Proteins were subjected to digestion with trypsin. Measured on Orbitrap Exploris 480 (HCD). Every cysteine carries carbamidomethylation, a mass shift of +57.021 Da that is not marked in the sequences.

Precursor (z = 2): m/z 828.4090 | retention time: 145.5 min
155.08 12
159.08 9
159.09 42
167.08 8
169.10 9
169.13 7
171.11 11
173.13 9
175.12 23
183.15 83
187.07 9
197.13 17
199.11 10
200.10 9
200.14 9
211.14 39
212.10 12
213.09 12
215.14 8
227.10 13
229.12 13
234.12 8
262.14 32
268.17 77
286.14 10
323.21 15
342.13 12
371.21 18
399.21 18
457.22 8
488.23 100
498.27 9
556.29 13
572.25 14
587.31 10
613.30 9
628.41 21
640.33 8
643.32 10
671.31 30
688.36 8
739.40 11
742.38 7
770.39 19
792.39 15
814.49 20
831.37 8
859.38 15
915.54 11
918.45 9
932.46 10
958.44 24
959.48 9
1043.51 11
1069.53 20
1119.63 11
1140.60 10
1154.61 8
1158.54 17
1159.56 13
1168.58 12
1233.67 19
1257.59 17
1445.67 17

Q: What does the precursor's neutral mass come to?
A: By the relation M = (m/z − 1.00728) × 2, M is 1654.803 Da.

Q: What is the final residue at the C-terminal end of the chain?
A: K, that is, lysine.

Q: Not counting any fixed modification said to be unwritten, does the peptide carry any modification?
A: No, there is none to report.

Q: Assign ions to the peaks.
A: {"488.23": "y4", "183.15": "a2", "268.17": "b3", "211.14": "b2", "262.14": "y2", "1069.53": "b10", "399.21": "b4", "371.21": "a4", "1445.67": "y13", "1158.54": "y10", "1257.59": "y11", "197.13": "internal VP", "227.10": "internal PE", "342.13": "internal PED", "1168.58": "b11", "1043.51": "y9", "171.11": "internal LG", "587.31": "y5", "199.11": "internal PE-CO", "932.46": "b9", "613.30": "b6", "498.27": "b5", "169.13": "internal VP-CO"}

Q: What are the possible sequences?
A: PLGMVDTAFHVPEDK [very high]